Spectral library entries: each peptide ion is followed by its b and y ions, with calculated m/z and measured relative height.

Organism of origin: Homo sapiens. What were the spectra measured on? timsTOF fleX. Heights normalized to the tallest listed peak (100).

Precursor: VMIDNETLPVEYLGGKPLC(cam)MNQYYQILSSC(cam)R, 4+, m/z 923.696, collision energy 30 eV
422.182	54	y3
509.214	100	y4
595.287	58	y9^2+
622.298	64	y5
735.382	61	y6
781.858	63	y12^2+
863.440	32	y7
916.444	69	b8
985.519	39	b18^2+
1026.504	44	y8
1131.054	38	b20^2+
1189.567	34	y9
1241.608	8	b11
1388.666	55	y23^2+
1535.740	42	b26^2+

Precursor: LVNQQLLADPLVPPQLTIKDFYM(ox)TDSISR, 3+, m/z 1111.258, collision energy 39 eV
462.267	73	y4
696.404	79	b6
809.488	100	b7
880.525	36	b8
995.552	84	b9
1014.509	14	y17^2+
1169.112	79	y20^2+
1304.757	14	b12

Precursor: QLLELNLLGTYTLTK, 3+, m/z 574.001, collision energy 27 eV
505.300	100	y9^2+
618.864	76	y11^2+
711.404	60	b6
739.927	86	y13^2+
824.488	59	b7
896.509	14	y8
1009.593	12	y9

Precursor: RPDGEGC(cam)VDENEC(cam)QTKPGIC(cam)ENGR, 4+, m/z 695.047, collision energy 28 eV
318.132	65	y5^2+
386.656	58	b7^2+
436.190	47	b8^2+
451.711	47	y8^2+
493.703	67	b9^2+
515.759	7	y9^2+
555.252	57	b5
558.225	53	b10^2+
566.282	76	y10^2+
612.274	40	b6
615.246	27	b11^2+
630.312	57	y11^2+
635.257	46	y5
679.768	41	b12^2+
710.327	100	y12^2+
759.783	55	b13^2+
772.304	68	b7
774.848	80	y13^2+
805.362	35	y7
823.812	56	b14^2+
831.870	55	y14^2+
871.373	47	b8
896.391	8	y15^2+
902.415	19	y8
938.383	54	b16^2+
953.905	53	y16^2+
986.400	76	b9
1003.439	69	y17^2+
1030.510	24	y9
1115.442	45	b10
1229.485	44	b11
1358.528	9	b12

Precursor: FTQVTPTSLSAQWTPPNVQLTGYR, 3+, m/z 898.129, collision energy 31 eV
248.629	3	y4^2+
377.182	19	b3
395.204	21	y3
418.735	17	y7^2+
476.250	9	b4
496.251	14	y4
524.283	7	y9^2+
572.809	100	y10^2+
577.298	50	b5
609.336	8	y5
623.333	40	y11^2+
716.373	15	y12^2+
737.394	20	y6
775.398	39	b7
780.402	31	y13^2+
815.920	13	y14^2+
836.462	10	y7
859.436	15	y15^2+
862.430	17	b8
915.979	12	y16^2+
959.495	16	y17^2+
975.515	17	b9
1047.558	8	y9
1058.545	23	y19^2+
1062.547	5	b10
1109.069	15	y20^2+
1133.584	2	b11
1144.611	35	y10
1222.632	12	y22^2+
1245.659	14	y11
1261.642	9	b12
1431.738	13	y12
1447.722	2	b13
1548.769	13	b14
1630.834	5	y14

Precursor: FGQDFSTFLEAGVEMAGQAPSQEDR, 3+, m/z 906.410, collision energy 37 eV
366.170	58	y6^2+
419.188	50	y3
448.183	27	b4
465.717	61	y8^2+
595.251	37	b5
595.267	28	y11^2+
634.279	51	y5
659.788	47	y12^2+
682.283	41	b6
709.322	37	y13^2+
731.332	73	y6
737.833	58	y14^2+
773.352	39	y15^2+
783.331	51	b7
802.369	100	y7
930.399	8	b8
930.428	21	y8
987.449	49	y9
1043.483	42	b9
1058.486	60	y10
1061.989	42	y20^2+
1172.526	37	b10
1189.527	27	y11
1243.563	51	b11
1300.584	45	b12
1318.569	41	y12
1528.695	25	b14
1659.736	16	b15

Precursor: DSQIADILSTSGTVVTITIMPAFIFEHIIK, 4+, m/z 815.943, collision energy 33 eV
331.125	52	b3
444.209	47	b4
510.340	73	y4
515.246	59	b5
607.850	50	y10^2+
630.273	10	b6
673.370	100	y11^2+
729.913	46	y12^2+
743.357	55	b7
780.436	94	y13^2+
786.451	48	y6
836.978	19	y14^2+
856.441	86	b8
887.502	65	y15^2+
899.535	23	y7
937.036	71	y16^2+
943.473	20	b9
986.571	71	y17^2+
1037.094	91	y18^2+
1046.603	10	y8
1065.605	8	y19^2+
1109.121	58	y20^2+
1117.641	26	y9
1159.645	40	y21^2+
1203.161	78	y22^2+
1214.693	80	y10
1259.703	28	y23^2+
1345.734	69	y11

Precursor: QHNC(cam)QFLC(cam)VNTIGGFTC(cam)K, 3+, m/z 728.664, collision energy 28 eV
464.708	14	b7^2+
499.242	32	y9^2+
540.198	15	b4
544.724	62	b8^2+
548.776	15	y10^2+
594.258	25	b9^2+
612.281	17	y5
628.792	16	y11^2+
651.279	33	b10^2+
668.257	36	b5
669.302	100	y6
685.334	35	y12^2+
701.803	51	b11^2+
758.345	32	b12^2+
782.387	34	y7
786.856	30	b13^2+
815.325	20	b6
883.434	35	y8
928.409	26	b7
997.477	16	y9
1028.464	29	y17^2+
1088.440	28	b8
1096.546	13	y10
1301.551	5	b10

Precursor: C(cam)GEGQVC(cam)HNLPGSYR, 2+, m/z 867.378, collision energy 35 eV
532.182	49	b5
579.289	24	y5
631.250	67	b6
692.373	54	y6
806.416	37	y7
943.474	44	y8
1103.505	100	y9
1202.573	59	y10
1559.637	10	b14